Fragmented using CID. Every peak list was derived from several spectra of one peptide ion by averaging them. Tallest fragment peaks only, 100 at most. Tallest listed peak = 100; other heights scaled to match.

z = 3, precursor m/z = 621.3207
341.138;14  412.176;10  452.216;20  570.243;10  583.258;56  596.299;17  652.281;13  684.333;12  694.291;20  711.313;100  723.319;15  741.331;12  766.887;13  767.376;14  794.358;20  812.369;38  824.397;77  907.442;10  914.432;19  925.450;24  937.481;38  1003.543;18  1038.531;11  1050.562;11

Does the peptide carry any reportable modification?
Negative.

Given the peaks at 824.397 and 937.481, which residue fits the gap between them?
The two peaks differ by 113.084; this matches leucine or isoleucine (L/I), residue mass 113.084.

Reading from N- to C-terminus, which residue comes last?
R, that is, arginine.

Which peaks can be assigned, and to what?
711.31 = y5+ | 824.40 = y6+ | 583.26 = y4+ | 937.48 = y7+ | 812.37 = b8+ | 925.45 = b9+ | 794.36 = b8-H2O+ | 694.29 = y5-NH3+ | 452.22 = y3+ | 596.30 = PQDAAL internal | 723.32 = b7-H2O+ | 341.14 = PQD internal | 766.89 = y13++ | 652.28 = b6-H2O+ | 741.33 = b7+ | 1038.53 = b10+ | 1050.56 = y8+ | 412.18 = PQDA internal | 907.44 = b9-H2O+

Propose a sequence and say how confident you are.
ELSPQDAALLIQMNYR
Match confidence: almost certain, 99%

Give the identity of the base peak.
Peak at m/z 711.313, assigned y5+: the last 5 residues (QMNYR), charge 1+.